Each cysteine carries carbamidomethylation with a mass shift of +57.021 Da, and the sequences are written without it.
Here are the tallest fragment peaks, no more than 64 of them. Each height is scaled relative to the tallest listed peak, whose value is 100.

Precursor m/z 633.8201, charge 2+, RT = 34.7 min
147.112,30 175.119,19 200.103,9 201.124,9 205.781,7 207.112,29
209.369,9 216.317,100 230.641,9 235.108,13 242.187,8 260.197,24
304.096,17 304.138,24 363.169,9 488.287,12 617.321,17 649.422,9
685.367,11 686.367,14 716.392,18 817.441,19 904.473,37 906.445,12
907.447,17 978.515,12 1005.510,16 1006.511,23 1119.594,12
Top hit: YAQSTVEEALR (almost certain, 99%)
PTMs: none; Error: +0.4 ppm; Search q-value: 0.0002; Measured neutral mass: 1265.626 Da
Assignments:
147.112,30(unassigned) 175.119,19(y(1)) 200.103,9(unassigned) 201.124,9(unassigned) 205.781,7(unassigned) 207.112,29(a(2))
209.369,9(unassigned) 216.317,100(unassigned) 230.641,9(unassigned) 235.108,13(b(2)) 242.187,8(unassigned) 260.197,24(unassigned)
304.096,17(unassigned) 304.138,24(unassigned) 363.169,9(b(3)) 488.287,12(y(4)) 617.321,17(y(5)) 649.422,9(unassigned)
685.367,11(unassigned) 686.367,14(unassigned) 716.392,18(y(6)) 817.441,19(y(7)) 904.473,37(y(8)) 906.445,12(unassigned)
907.447,17(unassigned) 978.515,12(unassigned) 1005.510,16(unassigned) 1006.511,23(unassigned) 1119.594,12(unassigned)

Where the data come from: The analysed material came from Bos taurus. The sample: material: anterior pituitary; treatment: high plane of nutrition; time: 21 weeks of age. The proteins underwent trypsin digestion. Fragmentation by HCD; spectra measured on Q Exactive HF.